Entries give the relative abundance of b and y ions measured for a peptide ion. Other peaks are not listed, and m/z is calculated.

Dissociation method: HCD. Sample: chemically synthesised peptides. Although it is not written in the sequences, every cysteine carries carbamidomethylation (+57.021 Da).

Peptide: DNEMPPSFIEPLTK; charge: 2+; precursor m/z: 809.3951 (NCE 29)
147.113: 7% "y1"
230.077: 31% "b2"
248.160: 2% "y2"
359.120: 67% "b3"
458.297: 16% "y4"
490.160: 4% "b4"
516.292: 9% "y9^2"
564.819: 89% "y10^2"
587.340: 2% "y5"
630.339: 2% "y11^2"
700.424: 2% "y6"
934.524: 4% "y8"
1031.577: 18% "y9"
1128.630: 100% "y10"
1259.670: 6% "y11"

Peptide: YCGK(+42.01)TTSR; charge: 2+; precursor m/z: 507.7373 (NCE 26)
175.119: 24% "y1"
262.151: 4% "y2"
324.101: 27% "b2"
363.199: 6% "y3"
381.123: 1% "b3"
426.206: 38% "y7^2"
464.246: 17% "y4"
551.228: 3% "b4"
634.352: 7% "y5"
691.373: 100% "y6"
851.404: 25% "y7"

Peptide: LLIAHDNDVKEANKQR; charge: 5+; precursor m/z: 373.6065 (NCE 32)
175.119: 40% "y1"
216.140: 4% "y3^2"
227.175: 18% "b2"
273.161: 5% "y4^2"
291.835: 2% "y7^3"
303.178: 48% "y2"
308.680: 11% "y5^2"
324.858: 16% "y8^3"
373.201: 22% "y6^2"
431.272: 30% "y3"
437.249: 69% "y7^2"
485.243: 51% "y12^3"
486.783: 35% "y8^2"
508.922: 23% "y13^3"
544.296: 7% "y9^2"
545.315: 35% "y4"
546.617: 4% "y14^3"
601.318: 14% "y10^2"
616.353: 78% "y5"
658.831: 41% "y11^2"
727.361: 20% "y12^2"
745.395: 100% "y6"
762.879: 6% "y13^2"
873.490: 28% "y7"
972.559: 4% "y8"
1087.585: 2% "y9"
1201.628: 2% "y10"
1316.655: 1% "y11"

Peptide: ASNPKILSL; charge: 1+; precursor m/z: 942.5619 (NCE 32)
273.119: 13% "b3"
370.172: 7% "b4"
498.267: 25% "b5"
611.351: 100% "b6"
670.450: 32% "y6"
724.435: 48% "b7"
811.467: 12% "b8"

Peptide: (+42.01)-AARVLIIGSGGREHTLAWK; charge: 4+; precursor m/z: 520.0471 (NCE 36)
147.113: 16% "y1"
185.092: 2% "b2"
277.176: 3% "b5^2"
333.192: 27% "y2"
341.193: 13% "b3"
404.229: 14% "y3"
414.551: 1% "y11^3"
433.558: 2% "y12^3"
440.262: 36% "b4"
471.253: 1% "y13^3"
517.313: 5% "y4"
553.346: 88% "b5"
577.807: 9% "y10^2"
618.361: 5% "y5"
621.323: 12% "y11^2"
649.834: 74% "y12^2"
655.378: 1% "y18^3"
661.881: 1% "b13^2"
666.430: 100% "b6"
706.376: 24% "y13^2"
730.410: 2% "b14^2"
755.420: 2% "y6"
762.918: 2% "y14^2"
779.514: 3% "b7"
836.535: 2% "b8"

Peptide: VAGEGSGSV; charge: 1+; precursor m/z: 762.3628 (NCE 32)
118.086: 8% "y1"
171.113: 57% "b2"
205.118: 41% "y2"
228.134: 57% "b3"
262.140: 31% "y3"
349.172: 21% "y4"
357.177: 53% "b4"
406.193: 87% "y5"
414.198: 24% "b5"
501.230: 20% "b6"
535.236: 24% "y6"
558.252: 22% "b7"
592.257: 100% "y7"
645.284: 58% "b8"
663.294: 47% "y8"

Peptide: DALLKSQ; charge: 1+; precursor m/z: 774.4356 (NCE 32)
187.071: 19% "b2"
234.108: 7% "y2"
300.155: 100% "b3"
362.203: 39% "y3"
413.239: 19% "b4"
475.287: 12% "y4"
541.334: 2% "b5"
588.372: 4% "y5"
628.366: 19% "b6"
659.409: 3% "y6"